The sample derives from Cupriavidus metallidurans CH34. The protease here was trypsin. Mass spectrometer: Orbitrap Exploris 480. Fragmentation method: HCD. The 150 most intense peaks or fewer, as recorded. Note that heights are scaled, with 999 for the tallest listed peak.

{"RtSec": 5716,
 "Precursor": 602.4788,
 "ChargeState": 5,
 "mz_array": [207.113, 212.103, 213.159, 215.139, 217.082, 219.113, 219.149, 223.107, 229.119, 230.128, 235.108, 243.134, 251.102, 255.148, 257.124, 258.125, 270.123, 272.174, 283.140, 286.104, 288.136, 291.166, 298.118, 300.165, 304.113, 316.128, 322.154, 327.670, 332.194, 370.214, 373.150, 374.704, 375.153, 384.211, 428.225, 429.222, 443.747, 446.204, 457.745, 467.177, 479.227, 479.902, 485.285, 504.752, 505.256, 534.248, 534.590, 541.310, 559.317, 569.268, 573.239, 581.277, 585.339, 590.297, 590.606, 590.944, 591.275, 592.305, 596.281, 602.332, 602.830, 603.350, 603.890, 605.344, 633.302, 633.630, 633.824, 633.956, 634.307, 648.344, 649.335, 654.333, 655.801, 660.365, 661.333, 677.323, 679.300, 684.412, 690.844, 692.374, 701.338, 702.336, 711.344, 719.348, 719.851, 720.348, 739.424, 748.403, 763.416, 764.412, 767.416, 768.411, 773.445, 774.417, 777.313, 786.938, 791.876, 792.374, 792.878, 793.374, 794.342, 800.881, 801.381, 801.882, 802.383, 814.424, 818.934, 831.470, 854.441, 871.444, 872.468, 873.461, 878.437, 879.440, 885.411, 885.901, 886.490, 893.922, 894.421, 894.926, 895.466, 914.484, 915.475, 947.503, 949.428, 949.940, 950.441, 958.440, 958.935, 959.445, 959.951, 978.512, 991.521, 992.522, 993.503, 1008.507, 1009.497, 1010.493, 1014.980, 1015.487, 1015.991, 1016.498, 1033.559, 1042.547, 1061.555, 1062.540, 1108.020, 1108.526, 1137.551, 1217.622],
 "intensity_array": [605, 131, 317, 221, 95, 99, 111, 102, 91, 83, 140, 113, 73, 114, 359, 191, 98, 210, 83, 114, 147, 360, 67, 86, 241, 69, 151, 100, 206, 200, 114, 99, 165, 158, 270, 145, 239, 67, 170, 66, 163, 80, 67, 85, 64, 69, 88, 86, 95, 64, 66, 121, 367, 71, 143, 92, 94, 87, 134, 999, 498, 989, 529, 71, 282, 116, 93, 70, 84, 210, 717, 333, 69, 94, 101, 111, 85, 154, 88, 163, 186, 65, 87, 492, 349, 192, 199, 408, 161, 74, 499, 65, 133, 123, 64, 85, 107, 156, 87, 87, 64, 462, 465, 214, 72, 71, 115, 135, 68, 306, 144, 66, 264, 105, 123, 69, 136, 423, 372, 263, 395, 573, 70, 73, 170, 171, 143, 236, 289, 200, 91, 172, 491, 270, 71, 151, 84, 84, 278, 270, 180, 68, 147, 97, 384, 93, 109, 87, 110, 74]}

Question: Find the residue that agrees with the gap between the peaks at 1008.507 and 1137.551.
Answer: The difference is 129.044, which corresponds to glutamate (E), residue mass 129.043.

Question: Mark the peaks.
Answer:
ion	m/z
y3	291.166
y4	428.225
y5	541.310
y6	701.338
y7	814.424
y8	871.444
y9	1008.507
y9²⁺	504.752
y10	1137.551
y12²⁺	690.844
y13²⁺	719.348
y13³⁺	479.902
y14²⁺	800.881
y15²⁺	893.922
y15³⁺	596.281
y16²⁺	958.440
y17²⁺	1014.980
y18²⁺	1108.020
b3	257.124
b8	794.342
y14-H2O²⁺	791.876
y14-NH3²⁺	792.374
y15-NH3²⁺	885.411
y16-H2O²⁺	949.428
b8-NH3	777.313
int(STD-H2O)	286.104
int(STD)	304.113
int(DAW)	373.150
int(STDA)	375.153
int(YSTD)	467.177
y9²⁺ 13C	505.256
y6 13C	702.336
y13²⁺ 13C	719.851
y13²⁺ 13C2	720.348
y14-NH3²⁺ 13C	792.878
y14-NH3²⁺ 13C2	793.374
y14²⁺ 13C	801.381
y14²⁺ 13C2	801.882
y14²⁺ 13C3	802.383
y15²⁺ 13C	894.421
y15²⁺ 13C2	894.926
y16²⁺ 13C	958.935
y16²⁺ 13C2	959.445
y16²⁺ 13C3	959.951
y17²⁺ 13C	1015.487
y17²⁺ 13C2	1015.991
y17²⁺ 13C3	1016.498
y18²⁺ 13C	1108.526

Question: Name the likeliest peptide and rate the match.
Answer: GQAYSTDAWLEWYGDKEHGLC[+57.0215]IHSGK, 0.99
Another precursor seems to contribute: IVLDASFSPVR, 2+, precursor 602.34. Ions: b2 213.159, y5 605.344, y6 692.374, y8 878.437, y9 991.521